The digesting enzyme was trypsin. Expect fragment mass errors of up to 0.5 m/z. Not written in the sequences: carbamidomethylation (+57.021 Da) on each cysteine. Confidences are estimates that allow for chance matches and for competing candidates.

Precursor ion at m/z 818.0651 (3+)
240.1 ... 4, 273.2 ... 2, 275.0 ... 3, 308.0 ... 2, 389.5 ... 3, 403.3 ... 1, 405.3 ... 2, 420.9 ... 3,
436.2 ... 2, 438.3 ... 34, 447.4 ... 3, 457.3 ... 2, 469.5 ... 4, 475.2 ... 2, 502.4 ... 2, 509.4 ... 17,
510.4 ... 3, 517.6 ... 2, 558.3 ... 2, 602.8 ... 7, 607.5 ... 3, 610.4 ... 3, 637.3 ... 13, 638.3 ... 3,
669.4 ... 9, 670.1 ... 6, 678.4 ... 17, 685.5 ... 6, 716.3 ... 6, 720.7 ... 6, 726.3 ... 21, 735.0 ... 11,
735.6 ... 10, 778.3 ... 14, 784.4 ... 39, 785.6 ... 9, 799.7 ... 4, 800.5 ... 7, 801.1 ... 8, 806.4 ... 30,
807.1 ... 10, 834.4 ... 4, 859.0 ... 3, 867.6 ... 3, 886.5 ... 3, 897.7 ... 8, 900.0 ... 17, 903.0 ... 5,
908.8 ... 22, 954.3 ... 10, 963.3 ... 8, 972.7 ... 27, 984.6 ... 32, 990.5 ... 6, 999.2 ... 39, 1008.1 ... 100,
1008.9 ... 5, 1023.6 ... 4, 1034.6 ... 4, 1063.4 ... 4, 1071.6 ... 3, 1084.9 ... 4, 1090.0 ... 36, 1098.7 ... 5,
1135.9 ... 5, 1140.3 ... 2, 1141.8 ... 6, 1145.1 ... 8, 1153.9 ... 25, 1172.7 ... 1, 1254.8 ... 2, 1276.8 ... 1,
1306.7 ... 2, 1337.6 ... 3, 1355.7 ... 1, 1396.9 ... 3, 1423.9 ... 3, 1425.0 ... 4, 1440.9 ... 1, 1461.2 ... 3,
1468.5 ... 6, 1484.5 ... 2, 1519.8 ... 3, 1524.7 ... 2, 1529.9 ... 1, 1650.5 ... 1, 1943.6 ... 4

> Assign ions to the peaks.
  438.3 y3+
  509.4 y4+
  510.4 y4+ M+1
  637.3 y5+
  638.3 y5+ M+1
  669.4 b13-H2O++
  678.4 b13++
  726.3 b14-H2O++
  735.0 b14++
  778.3 b15++
  784.4 y6+
  897.7 y7+
  903.0 y16++
  908.8 b17++
  972.7 b18++
  984.6 y8+
  999.2 b19-H2O++
  1008.1 b19++
  1023.6 b9+
  1090.0 b20++
  1141.8 y20++
  1153.9 b21++
  1254.8 b12+
  1355.7 b13+

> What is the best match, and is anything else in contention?
AVTGYRDPYSGSTISLFQAM(+31.99)QK
Est. probability: 85%

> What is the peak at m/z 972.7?
m/z 972.7 is b18++: the first 18 residues (AVTGYRDPYSGSTISLFQ), charge 2+.

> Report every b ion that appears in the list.
b9, b12, b13, b14, b15, b17, b18, b19, b20 and b21.

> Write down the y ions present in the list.
y3, y4, y5, y6, y7, y8, y16 and y20.